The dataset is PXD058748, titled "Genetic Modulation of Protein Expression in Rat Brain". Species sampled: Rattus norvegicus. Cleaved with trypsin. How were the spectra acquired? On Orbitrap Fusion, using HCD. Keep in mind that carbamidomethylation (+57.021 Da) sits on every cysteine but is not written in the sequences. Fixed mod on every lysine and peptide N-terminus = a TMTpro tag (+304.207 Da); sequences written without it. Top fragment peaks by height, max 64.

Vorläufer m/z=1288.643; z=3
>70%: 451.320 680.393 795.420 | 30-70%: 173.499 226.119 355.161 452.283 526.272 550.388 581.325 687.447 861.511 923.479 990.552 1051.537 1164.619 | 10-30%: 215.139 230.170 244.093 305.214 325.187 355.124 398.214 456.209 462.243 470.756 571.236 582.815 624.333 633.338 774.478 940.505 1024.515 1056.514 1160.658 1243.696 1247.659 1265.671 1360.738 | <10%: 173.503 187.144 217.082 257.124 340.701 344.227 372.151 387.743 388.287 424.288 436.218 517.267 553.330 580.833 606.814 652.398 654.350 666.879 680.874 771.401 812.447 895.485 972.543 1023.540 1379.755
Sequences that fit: {"FEVDQQLTLSSEAPQETDSFM[Oxidation]GIESSHVK": "confident"}
Chemical formula: C155[13C]14H265N37[15N]4O59S
Theoretical neutral mass: 3862.9068 Da
Explained intensity: 76%
Bonds covered: 18 of 28
Protein match: Microtubule-associated protein 2 (Map2, P15146)
Organism: Rattus norvegicus
Precursor neutral mass: 3862.907 Da
Order not fixed by the main ion series: L9-A13, P14-D18, S19-F20, G22-I23
Fragment assignments: y(1) = 451.32, y(2) = 550.39, y(3) = 687.45, y(3)^2 = 344.23, y(4) = 774.48, y(4)^2 = 387.74, y(5) = 861.51, y(6) = 990.55, y(8) = 1160.66, y(8)^2 = 580.83, y(9)^2 = 654.35, y(11)^2 = 771.40, y(16)^2 = 1056.51, b(1) = 452.28, b(2) = 581.33, b(3) = 680.39, b(4) = 795.42, b(5) = 923.48, b(6) = 1051.54, b(7) = 1164.62, b(8) = 1265.67, y(6)-H2O = 972.54, y(9)-CH4SO = 1243.70, y(16)-CH4SO^2 = 1024.52, b(8)-H2O = 1247.66, b(9)-H2O = 1360.74, a(1) = 424.29, a(2) = 553.33, a(3) = 652.40, a(5) = 895.49, a(6) = 1023.54, int(LT-CO) = 187.14, int(LT) = 215.14, int(SE) = 217.08, int(PQ) = 226.12, int(DQ) = 244.09, int(QQ) = 257.12, int(PQE) = 355.16, int(DQQ) = 372.15, int(PQET) = 456.21, int(PQETD) = 571.24, tag ion = 305.21